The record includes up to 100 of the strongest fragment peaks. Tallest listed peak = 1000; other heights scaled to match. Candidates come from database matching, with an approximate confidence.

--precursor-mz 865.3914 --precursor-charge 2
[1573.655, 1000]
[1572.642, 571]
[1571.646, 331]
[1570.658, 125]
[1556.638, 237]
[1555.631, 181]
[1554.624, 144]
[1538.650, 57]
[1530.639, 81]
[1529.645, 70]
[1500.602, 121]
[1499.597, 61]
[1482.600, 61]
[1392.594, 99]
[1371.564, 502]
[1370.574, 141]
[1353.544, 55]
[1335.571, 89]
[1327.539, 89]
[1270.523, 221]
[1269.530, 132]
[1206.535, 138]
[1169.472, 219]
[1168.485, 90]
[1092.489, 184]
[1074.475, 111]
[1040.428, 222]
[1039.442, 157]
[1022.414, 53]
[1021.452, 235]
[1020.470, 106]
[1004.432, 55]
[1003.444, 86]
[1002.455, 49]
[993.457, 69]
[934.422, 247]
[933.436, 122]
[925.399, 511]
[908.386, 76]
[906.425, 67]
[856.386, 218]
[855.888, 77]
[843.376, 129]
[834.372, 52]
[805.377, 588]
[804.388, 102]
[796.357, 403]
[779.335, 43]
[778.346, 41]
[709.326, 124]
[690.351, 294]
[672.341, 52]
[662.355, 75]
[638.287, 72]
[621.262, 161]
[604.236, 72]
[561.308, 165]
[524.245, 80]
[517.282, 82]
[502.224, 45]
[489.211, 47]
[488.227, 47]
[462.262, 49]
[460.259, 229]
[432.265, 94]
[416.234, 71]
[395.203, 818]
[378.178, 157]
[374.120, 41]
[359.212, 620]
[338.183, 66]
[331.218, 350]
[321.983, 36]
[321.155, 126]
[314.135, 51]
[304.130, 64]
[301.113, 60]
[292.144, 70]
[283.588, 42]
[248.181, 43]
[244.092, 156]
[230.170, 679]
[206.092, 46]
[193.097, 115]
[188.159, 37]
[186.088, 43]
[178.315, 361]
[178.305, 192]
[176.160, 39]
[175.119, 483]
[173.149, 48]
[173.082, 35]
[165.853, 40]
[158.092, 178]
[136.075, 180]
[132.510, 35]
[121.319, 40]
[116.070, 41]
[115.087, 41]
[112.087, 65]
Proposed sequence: [+229.1629]-ETTEN[+0.9840]ESANEGYR
Match confidence: secure
Modified residues: a TMT 6/10/11-plex tag on the N-terminus and deamidation on N5; Precursor mass error: +2.4 ppm; Explained intensity: 62%; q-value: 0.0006; Protein: Photosystem II protein D1 (psbA, P83755); Protein positions: 226-238; Species: Arabidopsis thaliana; Order not shown by the fragments: none
Ion assignments: 112.087 = immonium R-NH3, 136.075 = immonium Y, 158.092 = y1-NH3, 175.119 = y1, 186.088 = internal-AN, 230.170 = tag ion, 244.092 = internal-NE, 301.113 = internal-NEG, 321.155 = y2-NH3, 331.218 = a1, 338.183 = y2, 359.212 = b1, 374.120 = internal-EN[+0.9840]E, 378.178 = y3-NH3, 395.203 = y3, 432.265 = a2, 460.259 = b2, 524.245 = y4, 561.308 = b3, 621.262 = y5-NH3, 638.287 = y5, 662.355 = a4, 672.341 = b4-H2O, 690.351 = b4, 709.326 = y6, 778.346 = y7-H2O, 779.335 = y7-NH3, 796.357 = y7, 805.377 = b5, 856.386 = parent-H2O(2+), 906.425 = a6, 925.399 = y8, 934.422 = b6, 993.457 = a7, 1003.444 = b7-H2O, 1004.432 = b7-NH3, 1021.452 = b7, 1022.414 = y9-H2O, 1040.428 = y9, 1074.475 = b8-H2O, 1092.489 = b8, 1169.472 = y10, 1206.535 = b9, 1270.523 = y11, 1335.571 = b10, 1353.544 = y12-H2O, 1371.564 = y12, 1392.594 = b11

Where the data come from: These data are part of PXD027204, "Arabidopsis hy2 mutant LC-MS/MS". organism=Arabidopsis thaliana. Conditions of this sample: strain: Col-4; material: seedlings; genotype: wild type; medium: half-strength Murashige and Skoog, 1% sucrose, agar; fraction: 5. Proteolysis was carried out with trypsin. Mass spectrometer: Orbitrap Fusion Lumos. Fragmentation method: HCD.